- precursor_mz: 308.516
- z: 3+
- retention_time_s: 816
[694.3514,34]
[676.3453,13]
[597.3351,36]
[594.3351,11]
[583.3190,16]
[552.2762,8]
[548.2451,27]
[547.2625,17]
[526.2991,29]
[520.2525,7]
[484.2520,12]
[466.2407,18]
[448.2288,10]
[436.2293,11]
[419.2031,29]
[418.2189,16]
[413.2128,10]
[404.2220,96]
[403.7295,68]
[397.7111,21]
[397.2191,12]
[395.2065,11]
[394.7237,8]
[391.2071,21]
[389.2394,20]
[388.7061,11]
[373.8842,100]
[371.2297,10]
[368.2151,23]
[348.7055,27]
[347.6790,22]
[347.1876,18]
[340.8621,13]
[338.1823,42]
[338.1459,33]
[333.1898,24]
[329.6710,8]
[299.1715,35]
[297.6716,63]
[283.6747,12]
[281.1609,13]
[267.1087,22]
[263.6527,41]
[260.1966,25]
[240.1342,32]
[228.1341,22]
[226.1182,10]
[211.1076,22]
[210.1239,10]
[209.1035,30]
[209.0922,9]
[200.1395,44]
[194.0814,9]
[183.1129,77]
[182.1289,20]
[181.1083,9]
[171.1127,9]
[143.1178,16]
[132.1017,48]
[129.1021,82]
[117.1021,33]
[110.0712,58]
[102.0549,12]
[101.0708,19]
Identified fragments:
101.0708 → immonium Q
102.0549 → immonium E
110.0712 → immonium H
132.1017 → y1
200.1395 → a2
210.1239 → b2-18
211.1076 → b2-17
228.1341 → b2
260.1966 → y2
263.6527 → y4^2
299.1715 → y5^2
338.1459 → internal AHE
348.7055 → y6^2
371.2297 → y3-18
389.2394 → y3
395.2065 → internal HEK
403.7295 → y7-18^2
404.2220 → y7-17^2
436.2293 → internal QVAH
466.2407 → internal AHEK
526.2991 → y4
597.3351 → y5
Interpretation: VQVAHEKL, confident
Mods: none | Calculated monoisotopic mass: 922.5236 Da | Matched intensity: 41% | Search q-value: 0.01 | From protein: Zinc finger protein 292 (ZNF292, O60281) | Location: 133-140 | Taxon: Homo sapiens | Residues the ladder does not order: V1-Q2

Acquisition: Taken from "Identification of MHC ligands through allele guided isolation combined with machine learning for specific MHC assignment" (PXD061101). Species: Homo sapiens. W6/32 immunoprecipitation of MHC class I from CHAPS lysates, TFA elution, split onto C18 Sep-Pak with 5/20/35/50% ACN or sequential elution, C18 desalting; nanoLC (EASY-nLC 1200, C18-AQ, 44 min) on Orbitrap Exploris 480 / Q Exactive, DDA. Conditions of this sample: strain: LP-1; material: cell line MHC class I immunopeptides; extract: 35% acetonitrile C18 elution. The peptides were measured without protease digestion. Fragmentation was carried out by HCD.